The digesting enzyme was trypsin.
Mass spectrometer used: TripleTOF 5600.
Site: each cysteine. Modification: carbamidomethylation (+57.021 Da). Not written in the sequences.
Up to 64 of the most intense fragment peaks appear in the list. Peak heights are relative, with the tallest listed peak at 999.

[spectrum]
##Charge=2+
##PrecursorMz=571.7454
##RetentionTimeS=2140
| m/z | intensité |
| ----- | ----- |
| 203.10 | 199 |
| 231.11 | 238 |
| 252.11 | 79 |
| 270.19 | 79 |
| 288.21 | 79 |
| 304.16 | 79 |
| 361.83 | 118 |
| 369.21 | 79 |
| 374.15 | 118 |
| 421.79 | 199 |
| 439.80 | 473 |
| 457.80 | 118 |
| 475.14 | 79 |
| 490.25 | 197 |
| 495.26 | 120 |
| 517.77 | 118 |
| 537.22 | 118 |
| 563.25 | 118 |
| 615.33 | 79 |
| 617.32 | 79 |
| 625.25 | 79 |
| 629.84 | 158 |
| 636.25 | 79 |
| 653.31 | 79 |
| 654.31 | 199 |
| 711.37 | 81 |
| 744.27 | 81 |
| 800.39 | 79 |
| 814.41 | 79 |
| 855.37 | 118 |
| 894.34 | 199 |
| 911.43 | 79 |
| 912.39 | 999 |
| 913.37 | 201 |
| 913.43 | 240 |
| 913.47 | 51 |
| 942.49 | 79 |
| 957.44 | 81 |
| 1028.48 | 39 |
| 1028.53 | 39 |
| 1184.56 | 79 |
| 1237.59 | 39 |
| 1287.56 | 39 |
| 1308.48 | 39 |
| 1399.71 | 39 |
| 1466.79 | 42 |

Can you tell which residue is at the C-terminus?
R, that is, arginine.

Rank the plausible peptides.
{"TEGSDYWER": "90%"}

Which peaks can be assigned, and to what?
304.16 (y(2)); 490.25 (y(3)); 653.31 (y(4)); 855.37 (y(6)); 912.39 (y(7)); 203.10 (a(2))

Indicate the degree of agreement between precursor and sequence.
The error is +7.5 ppm relative to the theoretical m/z of 571.7411.

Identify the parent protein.
Major histocompatibility complex class I (UBA, Q5FBU0), residues 71 to 79; it is shared, with other genes numbering 3.

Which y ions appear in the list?
y2, y3, y4, y6 and y7.

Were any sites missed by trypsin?
None present.